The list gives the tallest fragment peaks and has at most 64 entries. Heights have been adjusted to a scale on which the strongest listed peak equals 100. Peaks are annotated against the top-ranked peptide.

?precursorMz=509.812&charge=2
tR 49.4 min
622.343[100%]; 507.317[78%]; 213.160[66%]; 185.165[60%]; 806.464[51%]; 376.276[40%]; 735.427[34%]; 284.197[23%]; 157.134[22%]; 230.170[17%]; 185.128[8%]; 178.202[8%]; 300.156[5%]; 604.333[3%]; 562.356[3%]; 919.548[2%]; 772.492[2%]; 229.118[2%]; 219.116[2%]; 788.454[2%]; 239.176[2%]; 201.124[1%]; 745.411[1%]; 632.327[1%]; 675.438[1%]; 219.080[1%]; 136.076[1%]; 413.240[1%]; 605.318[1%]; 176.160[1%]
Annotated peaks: 157.134: int. LA-CO; 185.128: int. LA; 185.165: a2; 201.124: int. ID-CO; 213.160: b2; 229.118: int. ID; 230.170: whole tag; 284.197: b3; 300.156: int. AID; 376.276: y1; 413.240: int. LAID; 507.317: y2; 604.333: y3-H2O; 605.318: y3-NH3; 622.343: y3; 735.427: y4; 788.454: y5-H2O; 806.464: y5; 919.548: y6
Shortlist: {"VLAIDMK(tmt)": "99%"}
Modifications: a TMT 6/10/11-plex tag on K7
Molecular formula: C43[13C]4H84N9[15N]O12S
Calculated mass: 1017.6095 Da
Explained intensity: 96%
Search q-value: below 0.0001
Precursor neutral mass: 1017.609 Da
Stretches of unproven order: none

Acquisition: The sample was prepared from Mus musculus. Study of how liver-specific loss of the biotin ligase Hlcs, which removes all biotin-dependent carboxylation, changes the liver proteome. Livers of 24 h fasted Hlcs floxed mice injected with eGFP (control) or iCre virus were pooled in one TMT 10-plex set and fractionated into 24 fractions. Sample conditions: run type: fraction series; material: liver; genotype: Hlcs floxed; time: 24 h fasted; tmt mix: eGFP-injected control and iCre-injected Hlcs liver knockout; fraction: 3. Protease: trypsin. The mass spectrometer used was Orbitrap Fusion Lumos, with HCD as the fragmentation method.